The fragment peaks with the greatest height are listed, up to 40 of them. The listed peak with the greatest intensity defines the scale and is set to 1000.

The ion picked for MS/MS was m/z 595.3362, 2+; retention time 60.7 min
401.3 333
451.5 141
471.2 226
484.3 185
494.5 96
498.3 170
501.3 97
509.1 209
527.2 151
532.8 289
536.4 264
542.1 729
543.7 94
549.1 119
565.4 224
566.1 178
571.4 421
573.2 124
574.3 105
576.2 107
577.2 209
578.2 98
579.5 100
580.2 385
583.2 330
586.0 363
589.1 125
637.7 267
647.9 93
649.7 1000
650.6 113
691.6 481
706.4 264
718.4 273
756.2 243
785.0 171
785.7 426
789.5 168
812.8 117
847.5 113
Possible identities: {"LGGDEFGIILR": "90%"}
Modifications: none; Calculated monoisotopic mass: 1188.6503 Da; Bonds covered: 4 of 10; From protein: PAS domain S-box protein (BAE27_08990, A0A1E7YS55)
Peak annotations: y3 (401.3) | y5 (571.4) | parent-H2O 2+ (586.0) | y6 (718.4) | b8 (789.5) | y7 (847.5)

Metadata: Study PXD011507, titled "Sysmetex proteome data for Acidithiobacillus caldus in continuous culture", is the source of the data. The sample was taken from Acidithiobacillus caldus. Recorded for this sample: strain: DSM 8584; genome: GCF_000175575.2; setting: axenic continuous culture, 38 °C; medium: Mackintosh basal salt medium with 5 mM potassium tetrathionate, pH 2.0. Peptides were produced with trypsin as the protease. Which instrument and fragmentation? LTQ Orbitrap Elite and CID. Low-resolution MS/MS; allow 0.5 m/z on fragment masses.